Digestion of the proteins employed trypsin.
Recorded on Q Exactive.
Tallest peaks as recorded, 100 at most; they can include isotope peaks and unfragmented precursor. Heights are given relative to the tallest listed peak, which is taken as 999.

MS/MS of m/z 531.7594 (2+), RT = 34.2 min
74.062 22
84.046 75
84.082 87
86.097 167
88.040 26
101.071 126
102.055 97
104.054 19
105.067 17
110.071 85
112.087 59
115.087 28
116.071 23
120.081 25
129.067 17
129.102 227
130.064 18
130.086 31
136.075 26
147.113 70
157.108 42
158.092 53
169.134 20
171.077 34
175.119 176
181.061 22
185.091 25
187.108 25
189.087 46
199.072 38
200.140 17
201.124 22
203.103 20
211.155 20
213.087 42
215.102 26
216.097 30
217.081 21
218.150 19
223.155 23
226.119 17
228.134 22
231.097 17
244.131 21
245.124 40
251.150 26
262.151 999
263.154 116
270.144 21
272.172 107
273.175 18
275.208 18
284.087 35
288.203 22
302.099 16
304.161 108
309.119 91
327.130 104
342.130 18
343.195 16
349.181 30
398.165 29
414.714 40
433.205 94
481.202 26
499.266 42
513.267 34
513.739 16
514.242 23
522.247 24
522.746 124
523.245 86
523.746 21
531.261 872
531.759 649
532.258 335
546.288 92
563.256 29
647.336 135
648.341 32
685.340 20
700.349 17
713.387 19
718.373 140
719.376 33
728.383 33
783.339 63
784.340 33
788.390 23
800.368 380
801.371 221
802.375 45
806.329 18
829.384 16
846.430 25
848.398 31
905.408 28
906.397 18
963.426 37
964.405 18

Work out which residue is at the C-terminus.
R = arginine.

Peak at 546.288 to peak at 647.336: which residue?
Subtraction gives 101.048, which matches the residue mass of threonine (T) (101.048).

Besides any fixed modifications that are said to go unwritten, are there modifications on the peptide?
Nope.

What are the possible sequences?
1. ESQATLEER | confident, 99%

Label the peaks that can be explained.
  84.046 imm E-H2O
  86.097 imm L/I
  101.071 imm Q
  102.055 a1
  112.087 imm R-NH3
  157.108 y1-H2O
  158.092 y1-NH3
  175.119 y1
  189.087 a2
  199.072 b2-H2O
  217.081 b2
  304.161 y2
  327.130 b3-H2O
  398.165 b4-H2O
  414.714 y7-H2O++
  433.205 y3
  522.746 parent-H2O++
  523.245 parent-H2O++ 13C
  523.746 parent-H2O++ 13C2
  531.759 parent++
  532.258 parent++ 13C
  546.288 y4
  647.336 y5
  648.341 y5 13C
  718.373 y6
  719.376 y6 13C
  846.430 y7

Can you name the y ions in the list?
y1, y2, y3, y4, y5, y6 and y7.

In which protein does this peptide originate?
Protein O-GlcNAcase (OGA, O60502, Homo sapiens), residues 5 to 13.

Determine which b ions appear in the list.
b2.

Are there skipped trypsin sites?
None present.